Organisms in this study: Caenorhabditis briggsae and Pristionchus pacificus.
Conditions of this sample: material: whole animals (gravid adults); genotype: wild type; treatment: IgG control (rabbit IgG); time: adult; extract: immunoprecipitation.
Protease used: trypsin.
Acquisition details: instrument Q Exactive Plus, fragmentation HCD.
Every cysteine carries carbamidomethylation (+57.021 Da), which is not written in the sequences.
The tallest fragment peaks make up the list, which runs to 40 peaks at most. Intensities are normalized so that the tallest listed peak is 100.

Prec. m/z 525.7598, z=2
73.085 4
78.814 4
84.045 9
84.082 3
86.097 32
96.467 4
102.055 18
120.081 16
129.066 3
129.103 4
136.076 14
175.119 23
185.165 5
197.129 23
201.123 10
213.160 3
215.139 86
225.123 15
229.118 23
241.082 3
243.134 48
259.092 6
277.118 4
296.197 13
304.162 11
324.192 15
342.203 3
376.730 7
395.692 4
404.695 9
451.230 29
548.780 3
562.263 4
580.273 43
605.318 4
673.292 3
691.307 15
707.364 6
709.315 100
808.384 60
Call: ELVEEFER
Reliability: 0.99
Modifications: none
Chemical formula: C46H71N11O17
Monoisotopic mass: 1049.5029 Da
Intensity explained: 86%
Backbone bonds with an ion: 6 of 7
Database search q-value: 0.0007
From protein: Uncharacterized protein (WBGene00103107, A0A454XRW9)
Organism: Pristionchus pacificus
Neutral mass: 1049.505 Da
Residues whose order the peaks leave open: E1-L2
Annotation: imm. E-H2O at 84.045 | imm. L/I at 86.097 | a1 at 102.055 | imm. F at 120.081 | y1 at 175.119 | internal LV-CO at 185.165 | internal VE-CO at 201.123 | internal LV at 213.160 | a2 at 215.139 | b2-H2O at 225.123 | internal VE at 229.118 | internal EE-H2O at 241.082 | b2 at 243.134 | internal EE at 259.092 | internal EF at 277.118 | y2 at 304.162 | b3-H2O at 324.192 | b3 at 342.203 | y6-H2O++ at 395.692 | y6++ at 404.695 | y3 at 451.230 | y4-H2O at 562.263 | y4 at 580.273 | y5-H2O at 691.307 | y5 at 709.315 | y6 at 808.384